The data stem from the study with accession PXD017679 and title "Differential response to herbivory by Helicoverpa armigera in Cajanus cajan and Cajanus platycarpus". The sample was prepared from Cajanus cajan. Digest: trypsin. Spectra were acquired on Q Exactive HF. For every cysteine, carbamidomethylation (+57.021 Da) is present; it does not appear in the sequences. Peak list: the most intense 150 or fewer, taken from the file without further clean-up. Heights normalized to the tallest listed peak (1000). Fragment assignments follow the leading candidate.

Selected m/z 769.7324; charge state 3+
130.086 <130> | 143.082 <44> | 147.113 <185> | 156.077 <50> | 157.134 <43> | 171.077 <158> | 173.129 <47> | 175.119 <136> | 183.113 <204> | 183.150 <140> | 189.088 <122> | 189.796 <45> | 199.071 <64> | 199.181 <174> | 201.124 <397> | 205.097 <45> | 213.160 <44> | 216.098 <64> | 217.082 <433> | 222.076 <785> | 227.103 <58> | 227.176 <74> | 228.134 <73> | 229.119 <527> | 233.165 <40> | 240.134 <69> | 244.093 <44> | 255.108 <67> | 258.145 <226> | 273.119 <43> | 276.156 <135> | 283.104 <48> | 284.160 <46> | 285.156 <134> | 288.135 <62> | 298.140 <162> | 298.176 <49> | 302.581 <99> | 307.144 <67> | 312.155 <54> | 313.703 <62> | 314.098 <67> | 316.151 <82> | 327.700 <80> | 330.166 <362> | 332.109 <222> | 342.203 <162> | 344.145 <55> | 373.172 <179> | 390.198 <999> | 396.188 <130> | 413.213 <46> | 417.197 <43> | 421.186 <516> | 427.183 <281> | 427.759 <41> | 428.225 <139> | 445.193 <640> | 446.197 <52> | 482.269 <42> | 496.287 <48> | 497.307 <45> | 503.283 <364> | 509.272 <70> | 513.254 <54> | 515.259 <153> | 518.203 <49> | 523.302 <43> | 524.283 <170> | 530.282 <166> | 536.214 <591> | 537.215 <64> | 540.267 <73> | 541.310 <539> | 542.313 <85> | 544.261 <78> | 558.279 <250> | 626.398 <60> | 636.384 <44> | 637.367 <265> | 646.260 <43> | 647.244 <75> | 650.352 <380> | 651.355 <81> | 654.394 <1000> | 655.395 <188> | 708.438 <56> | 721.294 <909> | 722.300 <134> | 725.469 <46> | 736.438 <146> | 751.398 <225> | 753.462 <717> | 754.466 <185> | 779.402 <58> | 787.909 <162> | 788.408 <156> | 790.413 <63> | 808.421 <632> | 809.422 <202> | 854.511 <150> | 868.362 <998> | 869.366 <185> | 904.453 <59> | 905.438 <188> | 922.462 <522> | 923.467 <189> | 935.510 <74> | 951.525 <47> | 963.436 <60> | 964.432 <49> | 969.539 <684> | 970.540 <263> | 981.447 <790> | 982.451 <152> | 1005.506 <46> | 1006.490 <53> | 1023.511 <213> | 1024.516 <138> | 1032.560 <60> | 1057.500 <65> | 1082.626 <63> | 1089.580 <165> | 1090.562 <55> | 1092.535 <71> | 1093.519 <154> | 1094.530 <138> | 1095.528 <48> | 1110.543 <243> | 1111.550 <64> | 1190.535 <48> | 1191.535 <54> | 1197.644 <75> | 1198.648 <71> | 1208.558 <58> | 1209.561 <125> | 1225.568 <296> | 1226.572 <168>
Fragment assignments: y1 at 147.11 | y2 at 276.16 | y3 at 390.20 | y4 at 503.28 | y5 at 650.35 | y6 at 751.40 | y7 at 808.42 | y8 at 922.46 | y9 at 1023.51 | y10 at 1110.54 | y11 at 1225.57 | b4 at 428.23 | b5 at 541.31 | b6 at 654.39 | b6(2+) at 327.70 | b7 at 753.46 | b8 at 854.51 | b8(2+) at 427.76 | b9 at 969.54 | b10 at 1082.63 | b11 at 1197.64 | y1-17 at 130.09 | y2-18 at 258.15 | y3-17 at 373.17 | y7-18 at 790.41 | y8-18 at 904.45 | y8-17 at 905.44 | y9-18 at 1005.51 | y9-17 at 1006.49 | y10-18 at 1092.54 | y10-17 at 1093.52 | b2-17 at 240.13 | b5-18 at 523.30 | b5-17 at 524.28 | b6-18 at 636.38 | b6-17 at 637.37 | b7-17 at 736.44 | b9-18 at 951.53 | a6 at 626.40 | a7 at 725.47 | int(ST-18) at 171.08 | int(VT-28) at 173.13 | int(VT-18) at 183.11 | int(ST) at 189.09 | int(TD-18) at 199.07 | int(LL-28) at 199.18 | int(VT) at 201.12 | int(LV) at 213.16 | int(TN) at 216.10 | int(TD) at 217.08 | int(LL) at 227.18 | int(NL) at 228.13 | int(DL) at 229.12 | int(NE) at 244.09 | int(TNG-18) at 255.11 | int(TNG) at 273.12 | int(GNL) at 285.16 | int(VTD-18) at 298.14 | int(TDL-18) at 312.16 | int(VTD) at 316.15 | int(TDL) at 330.17 | int(DLD) at 344.15 | int(QGNL) at 413.21 | int(LDST) at 417.20 | int(TDLD) at 445.19 | int(TDLD) isotope at 446.20 | b5 isotope at 542.31 | y5 isotope at 651.36 | b6 isotope at 655.40 | b7 isotope at 754.47 | y7 isotope at 809.42 | y8 isotope at 923.47 | b9 isotope at 970.54 | y9 isotope at 1024.52 | y10-17 isotope at 1094.53 | y10-17 2nd isotope at 1095.53 | y10 isotope at 1111.55 | b11 isotope at 1198.65 | y11 isotope at 1226.57
Likeliest peptide: KQGNLLVTDLDSTNGTFINEK, 99%
Calculated mass: 2306.1754 Da
Precursor mass error: -0.0 ppm
Matched intensity: 63%
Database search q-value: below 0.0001
Source protein: FHA domain-containing protein At4g14490 family (KK1_034187, A0A151RP70)
Residues: 40-60